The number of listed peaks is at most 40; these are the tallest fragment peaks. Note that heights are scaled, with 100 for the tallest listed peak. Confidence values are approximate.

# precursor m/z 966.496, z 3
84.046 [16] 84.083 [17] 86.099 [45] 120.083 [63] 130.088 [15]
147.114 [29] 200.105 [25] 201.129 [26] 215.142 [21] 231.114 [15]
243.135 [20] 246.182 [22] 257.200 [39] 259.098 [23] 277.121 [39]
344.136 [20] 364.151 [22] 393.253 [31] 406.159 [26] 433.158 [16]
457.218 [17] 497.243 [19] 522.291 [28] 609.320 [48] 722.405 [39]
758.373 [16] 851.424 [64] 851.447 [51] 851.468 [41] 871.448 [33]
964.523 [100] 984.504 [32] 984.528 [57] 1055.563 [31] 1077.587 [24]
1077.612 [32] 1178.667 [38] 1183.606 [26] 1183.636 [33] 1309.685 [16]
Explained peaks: 86.099 -> imm L/I, 120.083 -> imm F, 130.088 -> y1-NH3, 147.114 -> y1, 243.135 -> int IE, 246.182 -> y2, 364.151 -> int SEF, 393.253 -> y3, 406.159 -> int FEE, 522.291 -> y4, 609.320 -> y5, 722.405 -> y6, 758.373 -> b7, 851.424 -> b15-H2O(2+), 851.447 -> y7, 871.448 -> b8, 964.523 -> y8, 984.528 -> b9, 1055.563 -> b10, 1077.612 -> y9, 1178.667 -> y10, 1183.636 -> b11, 1309.685 -> y11
Sequence: AKLSQDDLLAQFEEMTLIELSEFVK
Certainty: 99%
Other possibilities: -
Mods: none
Formula: C130H209N29O43S
Calculated monoisotopic mass: 2896.4780 Da
Explained intensity: 67%
Protein match: Large ribosomal subunit protein bL12 (rplL, A0ABM9GRD8)

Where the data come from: Species of origin: Streptomyces globisporus. Streptomyces isolates from the rhizosphere of wild medicinal plants are screened for novel bioactive compounds, with shotgun proteomics used to support discovery and characterization. Isolates were grown in ISP-4 broth for three days and their intracellular proteins were profiled. Sample conditions: material: mycelium; setting: rhizosphere isolate of wild medicinal plants; medium: ISP-4 broth; time: 3 days growth; extract: intracellular proteins, tryptic digest. The protease here was trypsin. Source instrument: TripleTOF 5600.